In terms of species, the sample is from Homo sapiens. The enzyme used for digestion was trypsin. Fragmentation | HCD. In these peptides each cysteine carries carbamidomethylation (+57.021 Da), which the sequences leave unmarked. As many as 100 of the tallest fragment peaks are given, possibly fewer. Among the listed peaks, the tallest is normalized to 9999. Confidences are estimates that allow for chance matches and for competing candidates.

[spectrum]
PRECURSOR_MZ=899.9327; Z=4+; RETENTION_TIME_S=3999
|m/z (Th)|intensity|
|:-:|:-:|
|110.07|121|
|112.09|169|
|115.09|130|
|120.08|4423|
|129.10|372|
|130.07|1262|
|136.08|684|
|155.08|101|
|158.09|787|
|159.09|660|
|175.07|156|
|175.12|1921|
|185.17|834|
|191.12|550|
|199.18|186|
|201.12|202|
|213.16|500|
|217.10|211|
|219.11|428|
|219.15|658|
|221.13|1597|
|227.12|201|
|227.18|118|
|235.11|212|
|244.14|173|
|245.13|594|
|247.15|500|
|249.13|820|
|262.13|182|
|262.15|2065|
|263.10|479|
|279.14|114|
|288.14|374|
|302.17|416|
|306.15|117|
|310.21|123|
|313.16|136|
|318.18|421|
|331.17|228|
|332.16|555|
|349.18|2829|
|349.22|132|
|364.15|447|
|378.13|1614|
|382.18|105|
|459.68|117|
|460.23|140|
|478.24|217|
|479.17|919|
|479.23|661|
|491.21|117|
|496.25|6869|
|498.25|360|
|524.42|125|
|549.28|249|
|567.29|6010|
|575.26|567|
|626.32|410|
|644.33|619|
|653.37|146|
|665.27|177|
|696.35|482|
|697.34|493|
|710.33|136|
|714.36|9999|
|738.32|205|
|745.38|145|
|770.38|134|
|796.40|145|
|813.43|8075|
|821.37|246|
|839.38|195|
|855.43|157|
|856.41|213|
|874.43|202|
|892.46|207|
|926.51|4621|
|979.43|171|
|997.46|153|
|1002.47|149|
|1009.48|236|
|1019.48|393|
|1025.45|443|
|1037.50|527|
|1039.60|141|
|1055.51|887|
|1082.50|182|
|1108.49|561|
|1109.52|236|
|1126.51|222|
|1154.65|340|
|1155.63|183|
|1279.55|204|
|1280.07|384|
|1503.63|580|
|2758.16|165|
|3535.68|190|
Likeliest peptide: EASDKLTFYPPHQDYTWTFDDIIVFAFSSR [90%]
Modified residues: none | Formula: C169H234N38O50 | Error: +2.2 ppm | Bond coverage: 12 of 29 | Residues the ladder does not order: E1-L6, F8-Y9, P10-D21
What each peak is: 110.07 H immonium; 112.09 R-NH3 immonium; 120.08 F immonium; 136.08 Y immonium; 158.09 y(1)-NH3; 159.09 W immonium; 175.07 int SS; 175.12 y(1); 185.17 int IV-CO; 191.12 int FA-CO; 199.18 int II-CO; 213.16 int IV; 217.10 int FS-H2O; 219.11 int FA; 219.15 int VF-CO; 221.13 int TF-CO; 227.18 int II; 235.11 int FS; 244.14 y(2)-H2O; 245.13 y(2)-NH3; 247.15 int VF; 249.13 int TF; 262.15 y(2); 263.10 int FD; 288.14 int TW; 306.15 int AFS; 318.18 int VFA; 331.17 y(3)-H2O; 332.16 y(3)-NH3; 349.18 y(3); 364.15 int TFD; 378.13 int FDD; 460.23 int PPHQ; 478.24 y(4)-H2O; 479.23 y(4)-NH3; 496.25 y(4); 549.28 y(5)-H2O; 567.29 y(5); 575.26 int PPHQD; 626.32 b(6)-H2O; 644.33 b(6); 696.35 y(6)-H2O; 697.34 y(6)-NH3; 714.36 y(6); 738.32 int PPHQDY; 745.38 b(7); 796.40 y(7)-NH3; 813.43 y(7); 874.43 b(8)-H2O; 926.51 y(8); 1037.50 b(9)-H2O; 1039.60 y(9); 1055.51 b(9); 1279.55 b(21)++; 1280.07 b(21)++ isotope